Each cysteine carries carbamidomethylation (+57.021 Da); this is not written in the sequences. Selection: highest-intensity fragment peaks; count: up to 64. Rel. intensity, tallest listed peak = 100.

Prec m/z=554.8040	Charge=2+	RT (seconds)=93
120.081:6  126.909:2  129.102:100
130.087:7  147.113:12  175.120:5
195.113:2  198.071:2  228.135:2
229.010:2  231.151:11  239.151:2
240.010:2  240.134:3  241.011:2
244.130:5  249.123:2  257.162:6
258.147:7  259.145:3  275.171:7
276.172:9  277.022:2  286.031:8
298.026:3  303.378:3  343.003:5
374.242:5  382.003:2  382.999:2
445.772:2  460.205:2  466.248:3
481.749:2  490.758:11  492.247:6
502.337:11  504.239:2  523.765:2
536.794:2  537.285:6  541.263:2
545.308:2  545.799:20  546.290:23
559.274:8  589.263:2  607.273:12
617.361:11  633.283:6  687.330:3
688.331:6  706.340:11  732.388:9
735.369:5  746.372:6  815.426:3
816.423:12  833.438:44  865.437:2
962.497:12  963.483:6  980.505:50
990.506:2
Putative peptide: KFTDDKVQK
Estimated confidence: 0.99
PTMs: none
Precursor mass error: +0.9 ppm
Explained intensity: 77%
Cleavages seen: 8 of 8
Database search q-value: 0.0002
Taxon: Stylophora pistillata
Neutral mass: 1107.593 Da
Order taken from the database: none
Interpreted peaks:
147.113: y1
275.171: y2
374.242: y3
502.337: y4
617.361: y5
732.388: y6
833.438: y7
980.505: y8
490.758: y8^2
276.172: b2
492.247: b4
607.273: b5
735.369: b6
962.497: b8
481.749: b8^2
129.102: y1-18
130.087: y1-17
257.162: y2-18
258.147: y2-17
815.426: y7-18
963.483: y8-17
259.145: b2-17
589.263: b5-18
816.423: b7-18
545.799: prec-18^2
546.290: prec-17^2
228.135: int. VQ
244.130: int. DK
249.123: int. FT
460.205: int. TDDK
120.081: F immonium

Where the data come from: The protease used was trypsin. Fragmentation was carried out by HCD.